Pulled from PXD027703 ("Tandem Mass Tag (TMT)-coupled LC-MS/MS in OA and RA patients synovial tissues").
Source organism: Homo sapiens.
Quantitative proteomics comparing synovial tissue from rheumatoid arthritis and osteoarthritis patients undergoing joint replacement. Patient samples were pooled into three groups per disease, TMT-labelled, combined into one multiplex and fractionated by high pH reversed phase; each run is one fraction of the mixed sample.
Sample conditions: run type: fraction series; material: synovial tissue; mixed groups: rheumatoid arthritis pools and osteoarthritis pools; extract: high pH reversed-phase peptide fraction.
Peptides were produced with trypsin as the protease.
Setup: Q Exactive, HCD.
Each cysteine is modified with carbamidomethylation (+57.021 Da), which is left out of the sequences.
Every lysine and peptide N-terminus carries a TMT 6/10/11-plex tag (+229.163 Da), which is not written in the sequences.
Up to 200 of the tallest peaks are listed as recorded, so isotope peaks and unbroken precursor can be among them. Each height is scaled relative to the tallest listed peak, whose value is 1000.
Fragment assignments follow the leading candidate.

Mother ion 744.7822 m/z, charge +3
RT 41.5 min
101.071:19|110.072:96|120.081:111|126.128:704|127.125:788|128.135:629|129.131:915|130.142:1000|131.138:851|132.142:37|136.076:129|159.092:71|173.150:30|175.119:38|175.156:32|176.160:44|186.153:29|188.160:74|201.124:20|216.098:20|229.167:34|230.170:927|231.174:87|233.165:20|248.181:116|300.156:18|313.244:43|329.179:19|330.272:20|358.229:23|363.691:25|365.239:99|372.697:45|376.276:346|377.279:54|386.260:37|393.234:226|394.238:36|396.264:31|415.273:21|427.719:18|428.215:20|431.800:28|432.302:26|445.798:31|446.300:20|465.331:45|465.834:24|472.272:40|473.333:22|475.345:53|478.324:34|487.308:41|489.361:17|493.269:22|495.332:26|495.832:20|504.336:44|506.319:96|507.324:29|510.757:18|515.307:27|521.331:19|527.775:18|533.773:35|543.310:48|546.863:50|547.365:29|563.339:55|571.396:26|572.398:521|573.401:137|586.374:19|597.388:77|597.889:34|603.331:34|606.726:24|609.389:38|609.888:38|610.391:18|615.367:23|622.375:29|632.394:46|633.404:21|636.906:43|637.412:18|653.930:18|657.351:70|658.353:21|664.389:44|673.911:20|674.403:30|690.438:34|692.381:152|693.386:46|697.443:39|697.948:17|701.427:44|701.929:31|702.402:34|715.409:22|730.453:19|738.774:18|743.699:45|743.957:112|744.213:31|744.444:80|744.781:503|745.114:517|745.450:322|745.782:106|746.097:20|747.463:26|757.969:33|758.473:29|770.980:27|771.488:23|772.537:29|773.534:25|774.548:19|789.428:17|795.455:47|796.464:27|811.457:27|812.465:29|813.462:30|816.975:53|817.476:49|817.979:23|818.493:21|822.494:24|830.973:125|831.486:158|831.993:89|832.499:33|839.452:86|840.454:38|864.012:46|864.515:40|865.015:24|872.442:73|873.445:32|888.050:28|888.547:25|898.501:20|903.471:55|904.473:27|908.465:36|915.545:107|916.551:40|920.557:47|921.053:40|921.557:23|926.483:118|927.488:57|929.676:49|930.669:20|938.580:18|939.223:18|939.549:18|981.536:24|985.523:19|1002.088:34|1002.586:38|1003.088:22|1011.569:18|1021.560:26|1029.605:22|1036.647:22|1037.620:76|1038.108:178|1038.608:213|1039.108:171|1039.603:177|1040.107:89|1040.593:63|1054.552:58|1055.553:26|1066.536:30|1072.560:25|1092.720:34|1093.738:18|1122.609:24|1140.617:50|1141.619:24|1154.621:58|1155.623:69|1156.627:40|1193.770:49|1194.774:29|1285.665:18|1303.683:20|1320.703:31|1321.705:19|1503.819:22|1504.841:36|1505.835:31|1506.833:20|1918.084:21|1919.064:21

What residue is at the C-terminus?
Lysine, i.e. K.

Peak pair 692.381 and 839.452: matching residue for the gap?
The interval measures 147.071 and matches phenylalanine (F), residue mass 147.068.

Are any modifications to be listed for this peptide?
No, none to report.

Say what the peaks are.
y1	376.276
y2	475.345
y3	572.398
y4^2	465.331
y5	1092.720
y5^2	546.863
y6	1193.770
y6^2	597.388
y7^2	653.930
y8^2	697.443
y9^2	770.980
y11^2	864.012
y12^2	920.557
b1	393.234
b2	506.319
b3	563.339
b4	692.381
b5	839.452
b6	926.483
b8	1140.617
b9	1303.683
b10^2	830.973
b6-H2O	908.465
b7-H2O	1021.560
b8-H2O	1122.609
b9-H2O	1285.665
a1	365.239
a2	478.324
a4	664.389
a5	811.457
precursor-H2O^3	738.774
precursor^3	744.781
int. LGE	300.156
int. TYK	622.375
F immonium	120.081
Y immonium	136.076
whole tag	230.170
reporter	126.128
reporter	127.125
reporter	128.135
reporter	129.131
reporter	130.142
reporter	131.138
reporter+i	132.142
whole tag+i	231.174
y1+i	377.279
b1+i	394.238
y4^2+i	465.834
b2+i	507.324
y5^2+i	547.365
y3+i	573.401
y6^2+i	597.889
b4+i	693.386
y8^2+i	697.948
precursor^3+i	745.114
precursor^3+2i	745.450
precursor^3+3i	745.782
y9^2+i	771.488
b5+i	840.454
y11^2+i	864.515
y11^2+2i	865.015
y12^2+i	921.053
y12^2+2i	921.557
b6+i	927.488
b8+i	1141.619
y6+i	1194.774

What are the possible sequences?
* YLGEFSITYKPVK (99%)